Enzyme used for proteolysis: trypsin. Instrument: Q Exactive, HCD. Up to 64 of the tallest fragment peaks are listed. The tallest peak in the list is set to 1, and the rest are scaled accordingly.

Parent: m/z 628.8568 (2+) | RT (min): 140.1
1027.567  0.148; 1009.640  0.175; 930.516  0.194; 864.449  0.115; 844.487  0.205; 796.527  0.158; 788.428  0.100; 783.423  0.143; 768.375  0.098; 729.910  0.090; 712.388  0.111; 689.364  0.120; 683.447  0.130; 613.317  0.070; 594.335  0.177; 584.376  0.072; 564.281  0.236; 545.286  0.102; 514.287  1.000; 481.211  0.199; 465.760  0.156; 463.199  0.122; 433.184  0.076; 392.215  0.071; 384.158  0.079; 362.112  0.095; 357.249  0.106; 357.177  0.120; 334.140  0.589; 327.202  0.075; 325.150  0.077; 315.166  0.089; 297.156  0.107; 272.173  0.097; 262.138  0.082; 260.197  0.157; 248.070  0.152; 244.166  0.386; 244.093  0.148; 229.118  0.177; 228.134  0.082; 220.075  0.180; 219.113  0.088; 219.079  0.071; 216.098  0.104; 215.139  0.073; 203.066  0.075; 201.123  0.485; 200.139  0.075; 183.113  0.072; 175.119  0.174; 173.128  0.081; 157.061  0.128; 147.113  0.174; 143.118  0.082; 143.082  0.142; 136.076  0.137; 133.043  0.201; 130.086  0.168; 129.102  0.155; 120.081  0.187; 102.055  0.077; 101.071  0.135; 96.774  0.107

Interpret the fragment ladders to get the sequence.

With m/z 628.8568 and charge 2+, the precursor has a neutral mass of 1255.699 Da.

Reading the y ions from the C-terminus, with water plus a proton (19.018) as the start:
y1 147.113: +128.095 = K
y2 244.166: +97.053 = P
y3 357.249: +113.083 = L/I
y5 584.376: +227.127 = a gap (could be A + R, or L/I + N, or Q + V, in either order)
y6 683.447: +99.071 = V
y7 796.527: +113.080 = L/I
y(n) 1009.640: +213.113 = a gap (could be G + R, or N + V, in either order)
The gap from the last y ion to the whole peptide (MH+) is 247.07, which corresponds to a gap (could be C(+57.02) + S, in either order)

b ions, from the N-terminus, starting at a proton (1.007):
b2 248.070: +247.063 = a gap (could be C(+57.02) + S, in either order)
b(n) 362.112: +114.042 = a gap consistent with N, or G + G

Given the precursor mass, the b ion at 362.112 and the y ion at 796.527 break bonds that are 99.07 apart: V

These singly charged ions give only part of the sequence: {247.063}{114.042}VLV{227.127}LPK. L stands for leucine or isoleucine, which have the same mass.

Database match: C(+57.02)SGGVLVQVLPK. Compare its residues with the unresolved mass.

The gap of 247.063 is C(+57.02)S, calculated 247.063.
The gap of 114.042 is GG, calculated 114.043.
The gap of 227.127 is QV, calculated 227.127.
Whole peptide: calculated 1255.696 Da, measured 1255.699.

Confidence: 99%
Assignments: 244.166 [y2]; 133.043 [a1]; 220.075 [a2]; 1009.640 [y10]; 147.113 [y1]; 130.086 [y1-17]; 796.527 [y7]; 129.102 [y1-18]; 248.070 [b2]; 101.071 [Imm-Q]; 683.447 [y6]; 357.249 [y3]; 362.112 [b4]; 327.202 [internal VQV]; 584.376 [y5]